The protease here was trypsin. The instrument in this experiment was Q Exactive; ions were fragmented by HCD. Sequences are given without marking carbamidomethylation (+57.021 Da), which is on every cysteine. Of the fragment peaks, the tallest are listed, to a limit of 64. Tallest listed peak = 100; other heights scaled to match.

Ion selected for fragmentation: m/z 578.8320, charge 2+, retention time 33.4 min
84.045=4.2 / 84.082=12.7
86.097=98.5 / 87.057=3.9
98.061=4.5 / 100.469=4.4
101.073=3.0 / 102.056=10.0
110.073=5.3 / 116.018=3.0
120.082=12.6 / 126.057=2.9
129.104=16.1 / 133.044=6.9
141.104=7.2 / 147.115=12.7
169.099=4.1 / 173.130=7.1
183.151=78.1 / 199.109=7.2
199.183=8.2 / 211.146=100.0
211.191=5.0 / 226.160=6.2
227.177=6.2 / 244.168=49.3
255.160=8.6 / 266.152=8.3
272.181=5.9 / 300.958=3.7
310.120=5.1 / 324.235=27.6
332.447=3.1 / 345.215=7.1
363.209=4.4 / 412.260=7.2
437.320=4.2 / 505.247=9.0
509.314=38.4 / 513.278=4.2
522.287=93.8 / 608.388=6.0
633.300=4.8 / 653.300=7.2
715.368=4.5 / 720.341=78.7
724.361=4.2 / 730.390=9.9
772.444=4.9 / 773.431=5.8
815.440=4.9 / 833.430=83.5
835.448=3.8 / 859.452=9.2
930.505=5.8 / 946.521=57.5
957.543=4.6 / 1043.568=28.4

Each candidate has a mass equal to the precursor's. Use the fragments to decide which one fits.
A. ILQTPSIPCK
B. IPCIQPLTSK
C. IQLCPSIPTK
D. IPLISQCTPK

Choose D, IPLISQCTPK.

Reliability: 0.99
Fragment annotation:
  84.045 immonium Q-NH3
  84.082 immonium K-NH3
  86.097 immonium L/I
  101.073 immonium Q
  129.104 y1-H2O
  133.044 immonium C(cam)
  147.115 y1
  183.151 a2
  199.109 internal-TP
  199.183 internal-LI-CO
  211.146 b2
  227.177 internal-LI
  244.168 y2
  324.235 b3
  345.215 y3
  437.320 b4
  505.247 y4
  513.278 y9-H2O(2+)
  522.287 y9(2+)
  633.300 y5
  720.341 y6
  833.430 y7
  946.521 y8
  1043.568 y9